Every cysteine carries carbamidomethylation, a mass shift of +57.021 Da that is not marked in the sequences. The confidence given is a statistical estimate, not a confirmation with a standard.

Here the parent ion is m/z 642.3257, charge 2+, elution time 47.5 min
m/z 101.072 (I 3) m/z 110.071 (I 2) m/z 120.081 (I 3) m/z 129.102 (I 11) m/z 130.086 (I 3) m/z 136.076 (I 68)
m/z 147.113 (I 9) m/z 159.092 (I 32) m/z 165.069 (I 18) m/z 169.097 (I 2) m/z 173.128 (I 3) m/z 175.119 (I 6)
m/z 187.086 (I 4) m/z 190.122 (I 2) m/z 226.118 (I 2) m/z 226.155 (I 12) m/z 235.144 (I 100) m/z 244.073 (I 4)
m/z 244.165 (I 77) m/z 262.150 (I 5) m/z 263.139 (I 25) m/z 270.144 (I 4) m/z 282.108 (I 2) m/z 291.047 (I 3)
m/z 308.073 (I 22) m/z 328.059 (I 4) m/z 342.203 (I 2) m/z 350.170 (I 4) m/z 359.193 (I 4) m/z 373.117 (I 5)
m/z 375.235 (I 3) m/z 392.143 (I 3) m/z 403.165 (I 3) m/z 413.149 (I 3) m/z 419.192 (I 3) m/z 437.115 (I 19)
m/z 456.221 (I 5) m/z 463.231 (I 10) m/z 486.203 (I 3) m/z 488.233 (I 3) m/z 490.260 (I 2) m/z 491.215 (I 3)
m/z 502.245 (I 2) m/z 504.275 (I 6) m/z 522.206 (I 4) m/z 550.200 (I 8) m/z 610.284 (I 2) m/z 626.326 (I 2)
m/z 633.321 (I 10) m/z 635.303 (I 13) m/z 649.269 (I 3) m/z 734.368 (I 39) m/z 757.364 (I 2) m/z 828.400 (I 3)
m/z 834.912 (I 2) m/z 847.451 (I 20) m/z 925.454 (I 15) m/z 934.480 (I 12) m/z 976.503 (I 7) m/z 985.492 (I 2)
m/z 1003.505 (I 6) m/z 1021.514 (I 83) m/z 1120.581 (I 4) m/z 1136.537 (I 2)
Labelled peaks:
m/z 136.076: imm. Y
m/z 175.119: y1
m/z 235.144: a2
m/z 262.150: y2
m/z 263.139: b2
m/z 350.170: b3
m/z 375.235: y3
m/z 419.192: b4-H2O
m/z 504.275: y4
m/z 633.321: y5
m/z 734.368: y6
m/z 847.451: y7
m/z 934.480: y8
m/z 1003.505: y9-H2O
m/z 1021.514: y9
m/z 1120.581: y10
First choice: YVSSLTEEISR
Estimated confidence: confident
PTMs: none
Theoretical neutral mass: 1282.6405 Da
Share of listed intensity explained: 53%
Protein match: Protein ERGIC-53 (Lman1, Q9D0F3)
Neutral mass: 1282.637 Da
Order not fixed by the main ion series: none

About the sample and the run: Sample source (organism): Mus musculus. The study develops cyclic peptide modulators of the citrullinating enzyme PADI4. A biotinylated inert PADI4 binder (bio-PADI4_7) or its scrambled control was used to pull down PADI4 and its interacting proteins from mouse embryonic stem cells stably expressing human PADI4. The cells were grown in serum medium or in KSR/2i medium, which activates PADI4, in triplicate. Experimental condition: strain: E14 mouse embryonic stem cells; material: cell lysate; genotype: stable expression of human PADI4; extract: cyclic peptide pull-down. The peptides result from digestion with trypsin. MS instrument: Q Exactive | fragmentation: HCD.